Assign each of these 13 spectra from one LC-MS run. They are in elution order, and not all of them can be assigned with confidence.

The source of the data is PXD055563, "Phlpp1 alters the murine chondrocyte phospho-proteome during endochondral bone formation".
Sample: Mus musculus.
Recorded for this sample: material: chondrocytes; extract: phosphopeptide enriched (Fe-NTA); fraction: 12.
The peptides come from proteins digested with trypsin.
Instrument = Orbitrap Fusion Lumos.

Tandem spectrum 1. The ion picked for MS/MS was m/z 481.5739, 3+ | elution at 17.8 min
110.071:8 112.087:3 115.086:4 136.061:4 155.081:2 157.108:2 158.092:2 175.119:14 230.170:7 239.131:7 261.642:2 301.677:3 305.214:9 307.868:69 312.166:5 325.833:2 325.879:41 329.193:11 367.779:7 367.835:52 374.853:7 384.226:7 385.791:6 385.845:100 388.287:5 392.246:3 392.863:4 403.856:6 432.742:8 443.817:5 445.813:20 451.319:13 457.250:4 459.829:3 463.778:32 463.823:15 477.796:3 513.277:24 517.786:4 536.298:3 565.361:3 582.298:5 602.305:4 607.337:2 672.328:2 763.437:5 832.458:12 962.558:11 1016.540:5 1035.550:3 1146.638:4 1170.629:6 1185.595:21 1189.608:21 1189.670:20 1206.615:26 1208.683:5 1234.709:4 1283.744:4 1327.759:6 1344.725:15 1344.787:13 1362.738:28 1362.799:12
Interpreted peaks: 175.12 (y1 +R), 329.19 (y3 +PG), 513.28 (y5 +PS), 392.25 (b1 +[+304.2071]-S), 536.30 (b3 +SG), 607.34 (b4 +A), 763.44 (b5 +R), 157.11 (y1-H2O), 158.09 (y1-NH3), 312.17 (y3-NH3), 582.30 (y6-H3PO4), 832.46 (b6-H3PO4), 1016.54 (b8-H3PO4), 112.09 (imm R-NH3), 305.21 (cleaved tag)
Best candidate: [+304.2071]-SSGARS[+79.9663]PSPGR
Match probability: 0.90
Modifications: a TMTpro tag on the N-terminus and phosphorylation on S6
Source protein: Oxygen-dependent coproporphyrinogen-III oxidase, mitochondrial (Cpox, P36552)

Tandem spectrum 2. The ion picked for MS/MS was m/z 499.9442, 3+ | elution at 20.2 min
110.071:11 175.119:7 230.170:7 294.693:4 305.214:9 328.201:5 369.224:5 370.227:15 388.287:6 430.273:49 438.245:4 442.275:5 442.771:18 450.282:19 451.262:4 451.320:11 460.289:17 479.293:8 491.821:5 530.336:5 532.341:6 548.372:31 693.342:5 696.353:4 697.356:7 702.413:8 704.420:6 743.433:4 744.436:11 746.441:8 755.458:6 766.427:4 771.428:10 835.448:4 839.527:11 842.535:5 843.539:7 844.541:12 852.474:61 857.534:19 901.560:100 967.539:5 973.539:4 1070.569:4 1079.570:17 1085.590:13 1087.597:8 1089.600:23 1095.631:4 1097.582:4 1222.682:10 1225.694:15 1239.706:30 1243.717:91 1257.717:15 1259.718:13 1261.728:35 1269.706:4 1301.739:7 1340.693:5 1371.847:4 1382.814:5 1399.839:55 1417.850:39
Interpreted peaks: 451.32 (y1 +K[+304.2071]), 548.37 (y2 +P), 442.28 (b1 +[+304.2071]-H), 328.20 (b3 2+ +RG), 697.36 (y3-H2O), 766.43 (b4-NH3), 852.47 (b5-H3PO4), 110.07 (imm H), 305.21 (cleaved tag)
Best candidate: [+304.2071]-HRGQS[+79.9663]PK[+304.2071]
Match probability: 0.90
Modifications: a TMTpro tag on the N-terminus, phosphorylation on S5 and a TMTpro tag on K7
Source protein: Selenocysteine insertion sequence-binding protein 2 (Secisbp2, Q3U1C4)

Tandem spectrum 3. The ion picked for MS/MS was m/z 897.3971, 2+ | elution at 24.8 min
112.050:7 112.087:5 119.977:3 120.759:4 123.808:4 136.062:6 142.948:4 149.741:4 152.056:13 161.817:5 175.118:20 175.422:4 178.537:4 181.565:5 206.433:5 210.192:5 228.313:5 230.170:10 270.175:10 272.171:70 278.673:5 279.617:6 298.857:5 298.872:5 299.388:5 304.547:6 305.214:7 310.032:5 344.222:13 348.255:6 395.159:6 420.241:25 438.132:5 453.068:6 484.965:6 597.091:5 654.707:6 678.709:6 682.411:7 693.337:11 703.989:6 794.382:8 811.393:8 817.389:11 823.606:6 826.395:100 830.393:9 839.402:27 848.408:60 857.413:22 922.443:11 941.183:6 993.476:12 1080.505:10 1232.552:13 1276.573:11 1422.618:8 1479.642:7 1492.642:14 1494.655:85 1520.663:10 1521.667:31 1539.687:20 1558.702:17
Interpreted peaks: 175.12 (y1 +R), 272.17 (y2 +P), 420.24 (b1 +[+304.2071]-D), 693.34 (b4 +SGE), 794.38 (b5 +T), 922.44 (b6 +Q), 993.48 (b7 +A), 1080.51 (b8 +S), 1276.57 (y13-H3PO4), 848.41 (parent-H3PO4 2+), 112.09 (imm R-NH3), 305.21 (cleaved tag)
Best candidate: [+304.2071]-DSGETQASSSTS[+79.9663]PR
Match probability: 0.80
Runners-up: [+304.2071]-DSGETQASSS[+79.9663]TSPR 0.05; [+304.2071]-DSGETQASS[+79.9663]STSPR 0.05
Source protein: Non-homologous end-joining factor 1 (Nhej1, Q3KNJ2)

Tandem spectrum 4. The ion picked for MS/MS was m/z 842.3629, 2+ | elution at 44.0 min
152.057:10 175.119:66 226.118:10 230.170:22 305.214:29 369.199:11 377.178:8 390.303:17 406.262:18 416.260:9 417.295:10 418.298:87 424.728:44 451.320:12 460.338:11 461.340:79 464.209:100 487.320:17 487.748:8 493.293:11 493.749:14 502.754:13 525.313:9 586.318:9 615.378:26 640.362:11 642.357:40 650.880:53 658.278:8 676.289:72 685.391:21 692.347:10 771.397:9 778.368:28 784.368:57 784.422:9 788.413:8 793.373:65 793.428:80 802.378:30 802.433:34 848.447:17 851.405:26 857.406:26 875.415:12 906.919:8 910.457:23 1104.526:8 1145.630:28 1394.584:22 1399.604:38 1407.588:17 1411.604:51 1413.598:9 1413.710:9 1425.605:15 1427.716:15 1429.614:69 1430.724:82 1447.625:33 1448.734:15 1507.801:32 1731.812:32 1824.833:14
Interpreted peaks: 175.12 (y1 +R), 377.18 (y3 +SD), 464.21 (y4 +S), 676.29 (y6 +PD), 406.26 (b1 +[+304.2071]-T), 493.29 (b2 +S), 640.36 (b3 +F), 1394.58 (b10), 658.28 (y6-H2O), 910.46 (b6-H3PO4), 793.37 (parent-H3PO4 2+), 305.21 (cleaved tag)
Best candidate: [+304.2071]-TSFNSS[+79.9663]PDSSDR
Match probability: 0.75
Runners-up: [+304.2071]-TSFNS[+79.9663]SPDSSDR 0.25
Source protein: Connector enhancer of kinase suppressor of Ras 1 (Cnksr1, A2A9K7)

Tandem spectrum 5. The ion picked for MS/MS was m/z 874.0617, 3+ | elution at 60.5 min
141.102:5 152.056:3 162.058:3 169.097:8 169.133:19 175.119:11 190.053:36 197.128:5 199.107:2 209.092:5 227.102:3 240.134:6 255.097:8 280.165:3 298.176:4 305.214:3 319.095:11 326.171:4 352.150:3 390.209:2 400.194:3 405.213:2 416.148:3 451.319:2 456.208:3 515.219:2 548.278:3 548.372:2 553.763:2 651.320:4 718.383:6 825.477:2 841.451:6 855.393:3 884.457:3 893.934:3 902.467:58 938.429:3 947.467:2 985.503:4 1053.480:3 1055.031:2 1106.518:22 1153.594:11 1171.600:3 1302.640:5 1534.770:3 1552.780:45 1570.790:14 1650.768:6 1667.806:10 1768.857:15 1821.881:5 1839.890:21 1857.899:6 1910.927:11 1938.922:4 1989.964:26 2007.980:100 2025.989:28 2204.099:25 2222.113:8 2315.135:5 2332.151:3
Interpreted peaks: 175.12 (y1 +R), 390.21 (y3 +SQ), 548.28 (y5 +SA), 718.38 (y7 +GL), 902.47 (y9 +PS), 1650.77 (y16), 1053.48 (y21 2+), 190.05 (b1 +[+42.0106]-M[+15.9949]), 319.10 (b2 +E), 416.15 (b3 +P), 515.22 (b4 +V), 855.39 (b8), 884.46 (y9-H2O), 985.50 (y10-H3PO4), 1153.59 (y12-H3PO4), 1552.78 (y16-H3PO4), 1667.81 (y17-H3PO4), 1768.86 (y18-H3PO4), 1839.89 (y19-H3PO4), 1910.93 (y20-H3PO4), 2007.98 (y21-H3PO4), 2204.10 (y23-H3PO4), 255.10 (b2-CH4SO), 352.15 (b3-CH4SO), 162.06 (a1), 141.10 (internal PA-CO), 169.10 (internal PA), 169.13 (internal PV-CO), 197.13 (internal PV), 199.11 (internal EP-CO), 209.09 (internal EP-H2O), 227.10 (internal EP), 240.13 (internal PAA), 326.17 (internal EPV), 400.19 (internal GGER), 456.21 (internal PAATD)
Best candidate: [+42.0106]-M[+15.9949]EPVPAATDGGERPAT[+79.9663]PSGLSASQR
Match probability: 0.98
Modifications: acetylation on the N-terminus, oxidation on M1 and phosphorylation on T16
Source protein: Guided entry of tail-anchored proteins factor CAMLG (Camlg, P49070)

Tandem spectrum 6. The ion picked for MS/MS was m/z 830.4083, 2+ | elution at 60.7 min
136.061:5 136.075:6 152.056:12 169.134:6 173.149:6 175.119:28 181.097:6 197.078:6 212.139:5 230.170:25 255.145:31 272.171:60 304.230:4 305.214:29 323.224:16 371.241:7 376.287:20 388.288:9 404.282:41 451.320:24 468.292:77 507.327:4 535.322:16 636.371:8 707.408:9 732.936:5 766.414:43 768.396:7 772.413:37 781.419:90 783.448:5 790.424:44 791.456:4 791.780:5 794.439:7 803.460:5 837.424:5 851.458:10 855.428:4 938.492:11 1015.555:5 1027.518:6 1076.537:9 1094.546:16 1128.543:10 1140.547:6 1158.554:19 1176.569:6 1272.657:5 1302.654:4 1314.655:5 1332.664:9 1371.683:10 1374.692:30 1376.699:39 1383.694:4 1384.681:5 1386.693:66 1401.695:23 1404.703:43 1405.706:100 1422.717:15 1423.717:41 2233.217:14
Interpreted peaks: 175.12 (y1 +R), 272.17 (y2 +P), 371.24 (y3 +V), 468.29 (y4 +P), 404.28 (b1 +[+304.2071]-V), 535.32 (b2 +M), 636.37 (b3 +T), 707.41 (b4 +A), 794.44 (b5 +S), 851.46 (b6 +G), 938.49 (b7 +S), 255.15 (y2-NH3), 768.40 (y8-H3PO4), 855.43 (y9-H3PO4), 1027.52 (y11-H3PO4), 1158.55 (y12-H3PO4), 1094.55 (b9-H3PO4), 376.29 (a1), 507.33 (a2), 781.42 (parent-H3PO4 2+), 305.21 (cleaved tag)
Best candidate: [+304.2071]-VMTASGSSS[+79.9663]PVPR
Match probability: 0.90
Runners-up: [+304.2071]-VMTASGSS[+79.9663]SPVPR 0.10
Modifications: a TMTpro tag on the N-terminus and phosphorylation on S9
Source protein: Synaptopodin (Synpo, Q8CC35)

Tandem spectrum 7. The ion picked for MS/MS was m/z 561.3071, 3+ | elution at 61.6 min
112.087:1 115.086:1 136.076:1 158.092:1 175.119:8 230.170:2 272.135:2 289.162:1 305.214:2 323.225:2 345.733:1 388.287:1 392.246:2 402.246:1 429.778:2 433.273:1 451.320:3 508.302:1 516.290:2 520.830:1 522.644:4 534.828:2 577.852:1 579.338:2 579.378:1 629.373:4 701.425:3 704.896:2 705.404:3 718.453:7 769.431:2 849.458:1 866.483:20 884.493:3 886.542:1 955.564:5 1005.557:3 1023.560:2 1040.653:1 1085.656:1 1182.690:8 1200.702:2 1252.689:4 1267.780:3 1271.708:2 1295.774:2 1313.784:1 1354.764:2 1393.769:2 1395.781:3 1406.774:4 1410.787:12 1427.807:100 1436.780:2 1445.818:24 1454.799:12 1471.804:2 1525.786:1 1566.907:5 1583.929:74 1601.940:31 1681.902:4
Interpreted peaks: 175.12 (y1 +R), 289.16 (y2 +N), 402.25 (y3 +L), 516.29 (y4 +N), 629.37 (y5 +L), 392.25 (b1 +[+304.2071]-S), 718.45 (b4 +AVR), 886.54 (b6 +PA), 158.09 (y1-NH3), 272.14 (y2-NH3), 769.43 (y7-H3PO4), 866.48 (y8-H3PO4), 701.43 (b4-NH3), 955.56 (b7-H3PO4), 534.83 (b8-H3PO4 2+), 1182.69 (b9-H3PO4), 1295.77 (b10-H3PO4), 1681.90 (parent), 112.09 (imm R-NH3), 305.21 (cleaved tag)
Best candidate: [+304.2071]-SAVRPAS[+79.9663]LNLNR
Match probability: 0.99
Modifications: a TMTpro tag on the N-terminus and phosphorylation on S7
Source protein: Dedicator of cytokinesis protein 7 (Dock7, Q8R1A4)

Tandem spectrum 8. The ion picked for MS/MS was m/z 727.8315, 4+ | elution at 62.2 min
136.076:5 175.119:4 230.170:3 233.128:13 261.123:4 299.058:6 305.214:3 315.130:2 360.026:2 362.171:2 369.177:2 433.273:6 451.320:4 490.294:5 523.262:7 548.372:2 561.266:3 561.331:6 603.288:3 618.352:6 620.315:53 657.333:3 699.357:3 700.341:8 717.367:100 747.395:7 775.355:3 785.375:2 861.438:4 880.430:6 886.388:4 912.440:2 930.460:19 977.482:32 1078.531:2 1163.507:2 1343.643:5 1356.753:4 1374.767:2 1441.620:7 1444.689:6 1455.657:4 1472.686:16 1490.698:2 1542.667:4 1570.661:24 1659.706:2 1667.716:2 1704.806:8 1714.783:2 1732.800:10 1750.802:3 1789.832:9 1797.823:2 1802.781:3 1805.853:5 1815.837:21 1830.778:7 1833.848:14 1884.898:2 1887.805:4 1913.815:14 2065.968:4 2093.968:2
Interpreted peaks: 175.12 (y1 +R), 523.26 (y4 +GYQ), 620.32 (y5 +P), 717.37 (y6 +P), 880.43 (y7 +Y), 977.48 (y8 +P), 1078.53 (y9 +T), 433.27 (b1 +[+304.2071]-Q), 490.29 (b2 +G), 561.33 (b3 +A), 618.35 (b4 +G), 747.40 (b5 +E), 861.44 (b6 +N), 1441.62 (b10), 1570.66 (b11 +E), 1667.72 (b12 +P), 1830.78 (b13 +Y), 603.29 (y5-NH3), 700.34 (y6-NH3), 930.46 (b7-H3PO4), 1343.64 (b10-H3PO4), 1472.69 (b11-H3PO4), 785.38 (b12-H3PO4 2+), 1732.80 (b13-H3PO4), 1833.85 (b14-H3PO4), 1913.82 (b14-H2O), 2093.97 (b16-H3PO4), 1542.67 (a11), 1802.78 (a13), 233.13 (internal PY-CO), 261.12 (internal PY), 315.13 (internal GAGE), 362.17 (internal PYT), 136.08 (imm Y), 305.21 (cleaved tag)
Best candidate: [+304.2071]-QGAGENS[+79.9663]PC[+57.0215]REPYTPYPPGYQR
Match probability: 0.99
Modifications: a TMTpro tag on the N-terminus, phosphorylation on S7 and carbamidomethylation on C9
Source protein: FAT atypical cadherin 1 (Fat1, A0A1L1SQU7)

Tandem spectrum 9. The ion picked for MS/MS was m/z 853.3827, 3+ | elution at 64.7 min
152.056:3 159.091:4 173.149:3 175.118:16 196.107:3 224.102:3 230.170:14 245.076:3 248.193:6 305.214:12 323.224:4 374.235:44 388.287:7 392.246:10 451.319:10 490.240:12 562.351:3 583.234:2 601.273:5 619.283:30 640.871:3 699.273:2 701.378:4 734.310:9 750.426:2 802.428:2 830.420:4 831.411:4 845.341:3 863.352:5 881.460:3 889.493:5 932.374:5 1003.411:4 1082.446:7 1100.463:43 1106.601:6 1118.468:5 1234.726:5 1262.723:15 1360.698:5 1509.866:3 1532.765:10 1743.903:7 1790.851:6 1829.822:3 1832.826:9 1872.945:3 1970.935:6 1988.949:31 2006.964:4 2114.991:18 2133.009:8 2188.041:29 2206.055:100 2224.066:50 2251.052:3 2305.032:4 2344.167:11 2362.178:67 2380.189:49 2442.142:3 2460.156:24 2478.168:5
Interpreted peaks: 175.12 (y1 +R), 490.24 (y3 +WE), 619.28 (y4 +E), 734.31 (y5 +D), 863.35 (y6 +E), 1360.70 (b6), 601.27 (y4-H2O), 845.34 (y6-H2O), 932.37 (y7-H3PO4), 1003.41 (y8-H3PO4), 1100.46 (y9-H3PO4), 1532.77 (y10-H3PO4), 831.41 (y11-H3PO4 2+), 1790.85 (y12-H3PO4), 1988.95 (y14-H3PO4), 701.38 (b4-H3PO4), 830.42 (b5-H3PO4), 1262.72 (b6-H3PO4), 1970.94 (b12-H3PO4), 889.49 (internal PTEEK[+304.2071]), 159.09 (imm W), 305.21 (cleaved tag)
Best candidate: [+304.2071]-S[+79.9663]PTEEK[+304.2071]PAS[+79.9663]EDEWER
Match probability: 0.90
Runners-up: [+304.2071]-SPT[+79.9663]EEK[+304.2071]PAS[+79.9663]EDEWER 0.10
Modifications: a TMTpro tag on the N-terminus, phosphorylation on S1, a TMTpro tag on K6 and phosphorylation on S9

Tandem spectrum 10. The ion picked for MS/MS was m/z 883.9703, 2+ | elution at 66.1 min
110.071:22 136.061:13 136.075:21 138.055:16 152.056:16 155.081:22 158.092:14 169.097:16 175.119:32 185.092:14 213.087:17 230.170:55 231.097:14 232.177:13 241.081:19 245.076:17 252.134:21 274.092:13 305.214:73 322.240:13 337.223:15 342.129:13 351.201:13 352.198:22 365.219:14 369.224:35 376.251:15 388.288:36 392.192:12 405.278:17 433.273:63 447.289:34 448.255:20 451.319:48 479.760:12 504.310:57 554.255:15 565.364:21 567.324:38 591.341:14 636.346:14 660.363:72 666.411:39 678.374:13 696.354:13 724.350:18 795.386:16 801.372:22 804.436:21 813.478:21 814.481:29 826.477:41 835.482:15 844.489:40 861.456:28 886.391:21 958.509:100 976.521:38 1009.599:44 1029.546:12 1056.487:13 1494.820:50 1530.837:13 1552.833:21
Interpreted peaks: 451.32 (y1 +K[+304.2071]), 565.36 (y2 +N), 666.41 (y3 +T), 813.48 (y4 +F), 1009.60 (y6 +PV), 433.27 (b1 +[+304.2071]-Q), 504.31 (b2 +A), 591.34 (b3 +S), 660.36 (b4-H3PO4), 405.28 (a1), 305.21 (cleaved tag)
Best candidate: [+304.2071]-QASS[+79.9663]PVFTNK[+304.2071]
Match probability: 0.99
Modifications: a TMTpro tag on the N-terminus, phosphorylation on S4 and a TMTpro tag on K10

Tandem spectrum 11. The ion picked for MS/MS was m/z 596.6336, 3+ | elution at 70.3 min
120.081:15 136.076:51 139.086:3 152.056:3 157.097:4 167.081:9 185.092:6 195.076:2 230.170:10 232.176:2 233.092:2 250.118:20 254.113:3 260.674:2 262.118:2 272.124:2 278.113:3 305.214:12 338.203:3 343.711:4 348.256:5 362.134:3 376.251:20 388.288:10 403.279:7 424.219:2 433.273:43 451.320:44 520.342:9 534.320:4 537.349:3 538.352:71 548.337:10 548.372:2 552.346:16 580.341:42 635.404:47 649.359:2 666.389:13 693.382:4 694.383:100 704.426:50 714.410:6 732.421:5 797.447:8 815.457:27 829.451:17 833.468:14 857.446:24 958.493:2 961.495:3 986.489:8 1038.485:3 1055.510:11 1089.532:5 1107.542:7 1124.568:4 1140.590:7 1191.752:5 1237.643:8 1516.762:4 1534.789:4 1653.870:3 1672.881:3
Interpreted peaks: 451.32 (y1 +K[+304.2071]), 538.35 (y2 +S), 635.40 (y3 +P), 376.25 (b1 +[+304.2071]-A), 433.27 (b2 +G), 580.34 (b3 +F), 694.38 (b4 +N), 857.45 (b5 +Y), 986.49 (b6 +E), 520.34 (y2-H2O), 260.67 (y2-H2O 2+), 704.43 (y4-H3PO4), 833.47 (y5-H3PO4), 1055.51 (b7-H3PO4), 348.26 (a1), 552.35 (a3), 666.39 (a4), 829.45 (a5), 958.49 (a6), 157.10 (internal PS-CO), 167.08 (internal PS-H2O), 185.09 (internal PS), 250.12 (internal NY-CO), 262.12 (internal FN), 278.11 (internal NY), 120.08 (imm F), 136.08 (imm Y), 305.21 (cleaved tag)
Best candidate: [+304.2071]-AGFNYES[+79.9663]PSK[+304.2071]
Match probability: 0.99
Modifications: a TMTpro tag on the N-terminus, phosphorylation on S7 and a TMTpro tag on K10
Source protein: Zinc finger transcription factor Trps1 (Trps1, Q925H1)

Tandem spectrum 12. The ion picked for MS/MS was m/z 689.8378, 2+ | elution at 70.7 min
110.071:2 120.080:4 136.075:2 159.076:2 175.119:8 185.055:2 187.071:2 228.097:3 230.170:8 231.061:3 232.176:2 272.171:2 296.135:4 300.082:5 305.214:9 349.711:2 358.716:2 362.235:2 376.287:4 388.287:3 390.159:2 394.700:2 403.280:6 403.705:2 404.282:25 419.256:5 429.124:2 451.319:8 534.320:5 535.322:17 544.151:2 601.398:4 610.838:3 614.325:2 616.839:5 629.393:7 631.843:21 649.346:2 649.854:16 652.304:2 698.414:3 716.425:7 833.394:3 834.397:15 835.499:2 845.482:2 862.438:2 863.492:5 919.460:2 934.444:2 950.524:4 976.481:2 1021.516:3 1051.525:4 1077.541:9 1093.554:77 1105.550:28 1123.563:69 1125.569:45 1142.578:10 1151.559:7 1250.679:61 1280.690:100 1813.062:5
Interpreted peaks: 175.12 (y1 +R), 362.24 (b1 +[+304.2071]-G), 419.26 (b2 +G), 629.39 (b4 +PI), 716.43 (b5 +S), 863.49 (b6 +F), 950.52 (b7 +S), 652.30 (y6-H3PO4), 862.44 (y8-H3PO4), 919.46 (y9-H3PO4), 698.41 (b5-H2O), 845.48 (b6-H2O), 601.40 (a4), 835.50 (a6), 120.08 (imm F), 305.21 (cleaved tag)
Best candidate: [+304.2071]-GGPISFSS[+79.9663]SR
Match probability: 0.45
Runners-up: [+304.2071]-GGPISFSSS[+79.9663]R 0.40
Source protein: Myosin-10 (Myh10, Q61879)

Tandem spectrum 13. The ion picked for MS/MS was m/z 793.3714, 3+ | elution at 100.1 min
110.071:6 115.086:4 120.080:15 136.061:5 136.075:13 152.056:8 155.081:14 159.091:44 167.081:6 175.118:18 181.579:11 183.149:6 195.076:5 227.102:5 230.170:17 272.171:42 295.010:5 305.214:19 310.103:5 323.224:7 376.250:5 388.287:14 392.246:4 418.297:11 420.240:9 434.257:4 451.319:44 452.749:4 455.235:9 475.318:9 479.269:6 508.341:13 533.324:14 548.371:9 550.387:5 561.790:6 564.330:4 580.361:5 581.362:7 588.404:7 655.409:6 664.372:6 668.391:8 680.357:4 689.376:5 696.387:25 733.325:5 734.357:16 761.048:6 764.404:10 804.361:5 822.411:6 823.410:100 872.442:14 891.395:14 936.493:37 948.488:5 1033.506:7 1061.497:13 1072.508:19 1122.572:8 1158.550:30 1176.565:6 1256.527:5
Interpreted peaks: 175.12 (y1 +R), 272.17 (y2 +P), 1256.53 (y11), 392.25 (b1 +[+304.2071]-S), 564.33 (b3 +AT), 823.41 (b6 +SGD), 936.49 (b7 +I), 1122.57 (b8 +W), 455.24 (y4-H3PO4), 733.33 (y6-H3PO4), 804.36 (y7-H3PO4), 891.40 (y8-H3PO4), 1061.50 (y10-H3PO4), 1158.55 (y11-H3PO4), 155.08 (internal PG), 136.08 (imm Y), 159.09 (imm W), 305.21 (cleaved tag)
Best candidate: [+304.2071]-SATSGDIWPGLSAYDNS[+79.9663]PR
Match probability: 0.99
Modifications: a TMTpro tag on the N-terminus and phosphorylation on S17
Source protein: Bcl-2-associated transcription factor 1 (Bclaf1, Q8K019)